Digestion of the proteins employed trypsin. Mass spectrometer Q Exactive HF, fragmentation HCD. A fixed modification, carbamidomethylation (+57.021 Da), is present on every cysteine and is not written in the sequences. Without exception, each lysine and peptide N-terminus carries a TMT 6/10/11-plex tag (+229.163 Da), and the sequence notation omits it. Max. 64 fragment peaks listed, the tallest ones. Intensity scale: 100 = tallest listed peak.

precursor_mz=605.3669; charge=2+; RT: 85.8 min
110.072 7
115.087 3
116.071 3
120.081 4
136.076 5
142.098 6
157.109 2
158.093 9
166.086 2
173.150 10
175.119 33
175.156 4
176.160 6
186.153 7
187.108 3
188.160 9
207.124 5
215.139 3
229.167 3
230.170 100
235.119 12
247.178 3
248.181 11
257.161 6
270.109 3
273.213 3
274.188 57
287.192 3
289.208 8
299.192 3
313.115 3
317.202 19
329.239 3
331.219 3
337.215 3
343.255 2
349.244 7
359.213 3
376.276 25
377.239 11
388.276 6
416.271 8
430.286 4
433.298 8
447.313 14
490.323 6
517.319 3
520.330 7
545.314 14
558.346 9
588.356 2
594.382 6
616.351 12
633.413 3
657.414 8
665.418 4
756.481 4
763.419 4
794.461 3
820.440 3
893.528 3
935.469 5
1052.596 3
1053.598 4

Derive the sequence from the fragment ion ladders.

From precursor m/z 605.3669 and charge 2+, the neutral mass comes to 1208.719 Da.

y fragments, read from the C-terminus, starting with one water and one proton (19.018):
y1 376.276: +357.258 = K(+229.16)
y2 447.313: +71.037 = A
y3 594.382: +147.069 = F
y4 665.418: +71.036 = A
y5 794.461: +129.043 = E
y6 893.528: +99.067 = V
What remains between the final y ion and the whole peptide (MH+)? 316.20 = S with the terminal +229.16

Reading from the N-terminal end, the b series starts at a proton (1.007):
b1 317.202: +316.195 = S with the terminal +229.16
b2 416.271: +99.069 = V
b3 545.314: +129.043 = E
b4 616.351: +71.037 = A
b5 763.419: +147.068 = F
Remaining mass between the last b ion and MH+ - H2O: 428.30 = a gap consistent with A + K(+229.16)

The peptide in the match is SVEAFAK, at 1208.717 Da by calculation.

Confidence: confident, 99%
Assignments:
| m/z | ion |
|---|---|
| 120.081 | imm F |
| 230.170 | whole tag |
| 289.208 | a1 |
| 317.202 | b1 |
| 376.276 | y1 |
| 388.276 | a2 |
| 416.271 | b2 |
| 430.286 | y2-NH3 |
| 447.313 | y2 |
| 517.319 | a3 |
| 545.314 | b3 |
| 588.356 | a4 |
| 594.382 | y3 |
| 616.351 | b4 |
| 665.418 | y4 |
| 763.419 | b5 |
| 794.461 | y5 |
| 893.528 | y6 |